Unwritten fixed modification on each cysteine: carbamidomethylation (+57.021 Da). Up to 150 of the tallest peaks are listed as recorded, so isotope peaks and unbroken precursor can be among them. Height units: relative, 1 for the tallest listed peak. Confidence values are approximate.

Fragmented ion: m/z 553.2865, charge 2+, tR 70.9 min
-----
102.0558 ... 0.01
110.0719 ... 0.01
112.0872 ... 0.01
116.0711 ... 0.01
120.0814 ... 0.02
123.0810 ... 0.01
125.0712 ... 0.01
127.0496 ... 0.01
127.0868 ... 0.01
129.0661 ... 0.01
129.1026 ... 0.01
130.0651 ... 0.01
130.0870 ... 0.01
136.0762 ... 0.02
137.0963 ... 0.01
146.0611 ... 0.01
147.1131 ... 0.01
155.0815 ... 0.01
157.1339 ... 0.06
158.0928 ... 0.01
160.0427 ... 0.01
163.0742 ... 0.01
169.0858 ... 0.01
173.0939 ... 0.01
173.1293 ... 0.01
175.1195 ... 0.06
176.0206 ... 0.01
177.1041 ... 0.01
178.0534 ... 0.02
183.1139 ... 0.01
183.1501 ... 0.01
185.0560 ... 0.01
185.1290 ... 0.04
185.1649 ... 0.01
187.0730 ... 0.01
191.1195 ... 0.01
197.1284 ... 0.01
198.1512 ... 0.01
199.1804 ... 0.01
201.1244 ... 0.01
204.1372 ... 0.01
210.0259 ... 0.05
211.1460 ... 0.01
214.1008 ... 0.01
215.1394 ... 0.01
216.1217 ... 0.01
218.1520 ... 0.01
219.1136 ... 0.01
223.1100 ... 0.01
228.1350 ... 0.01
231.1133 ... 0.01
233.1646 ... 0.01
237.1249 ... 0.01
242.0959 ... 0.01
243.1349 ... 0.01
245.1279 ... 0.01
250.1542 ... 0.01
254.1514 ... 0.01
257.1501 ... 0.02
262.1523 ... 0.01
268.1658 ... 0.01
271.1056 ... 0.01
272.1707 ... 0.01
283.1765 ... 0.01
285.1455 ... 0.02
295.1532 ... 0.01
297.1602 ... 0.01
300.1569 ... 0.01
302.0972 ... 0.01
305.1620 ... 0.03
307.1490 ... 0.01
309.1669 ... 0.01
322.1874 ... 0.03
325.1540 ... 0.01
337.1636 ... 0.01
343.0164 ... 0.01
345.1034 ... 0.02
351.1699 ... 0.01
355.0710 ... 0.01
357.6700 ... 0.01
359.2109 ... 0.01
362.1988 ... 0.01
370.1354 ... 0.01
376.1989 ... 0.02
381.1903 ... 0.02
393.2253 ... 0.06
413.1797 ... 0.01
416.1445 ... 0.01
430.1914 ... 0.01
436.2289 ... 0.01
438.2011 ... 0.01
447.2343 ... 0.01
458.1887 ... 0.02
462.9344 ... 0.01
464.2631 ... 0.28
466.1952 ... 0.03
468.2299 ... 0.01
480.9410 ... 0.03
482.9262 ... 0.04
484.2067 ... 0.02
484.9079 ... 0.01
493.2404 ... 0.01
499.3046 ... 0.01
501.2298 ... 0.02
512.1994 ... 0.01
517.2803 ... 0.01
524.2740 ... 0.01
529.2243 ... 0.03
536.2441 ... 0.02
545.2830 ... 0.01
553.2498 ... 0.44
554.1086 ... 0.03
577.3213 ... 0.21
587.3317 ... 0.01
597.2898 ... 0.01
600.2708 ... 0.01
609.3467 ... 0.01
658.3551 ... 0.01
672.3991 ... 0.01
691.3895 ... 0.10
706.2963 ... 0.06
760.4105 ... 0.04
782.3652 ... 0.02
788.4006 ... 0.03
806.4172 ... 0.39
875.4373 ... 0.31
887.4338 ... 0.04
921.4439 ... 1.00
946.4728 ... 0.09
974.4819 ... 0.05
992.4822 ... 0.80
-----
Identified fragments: y1 +R = 175.1195, y2 +F = 322.1874, y3 +A = 393.2253, y4 +A = 464.2631, y6 +NI = 691.3895, y7 +S(fo) = 806.4172, y8 +D = 921.4439, y9 +A = 992.4822, b2 +LA = 185.1290, b3 +D = 300.1569, b5 +S(fo)N = 529.2243, y1-NH3 = 158.0928, y2-NH3 = 305.1620, y3-NH3 = 376.1989, y4-NH3 = 447.2343, y7-H2O = 788.4006, b5-NH3 = 512.1994, a2 = 157.1339, a5 = 501.2298, int AD = 187.0730, int AF-CO = 191.1195, int AF = 219.1136, int NI = 228.1350, int ADS(fo) = 302.0972, int DS(fo)N = 345.1034, int ADS(fo)N = 416.1445, int DS(fo)NI = 458.1887, R-NH3 immonium = 112.0872, F immonium = 120.0814
Best hit: LADS(fo)NIAAFR
Estimated probability: 90%
Competing matches: none
Molecular formula: C48H76N14O16
Intensity explained: 61%
Bond coverage: 9 of 9
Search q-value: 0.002

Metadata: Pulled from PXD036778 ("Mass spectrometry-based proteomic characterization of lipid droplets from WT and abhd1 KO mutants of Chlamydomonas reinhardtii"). The sample was taken from Chlamydomonas reinhardtii. Experimental condition: material: isolated lipid droplets; treatment: nitrogen starvation; genotype: abhd1-1 knockout. Digestion protease: trypsin. MS/MS acquired on Q Exactive HF.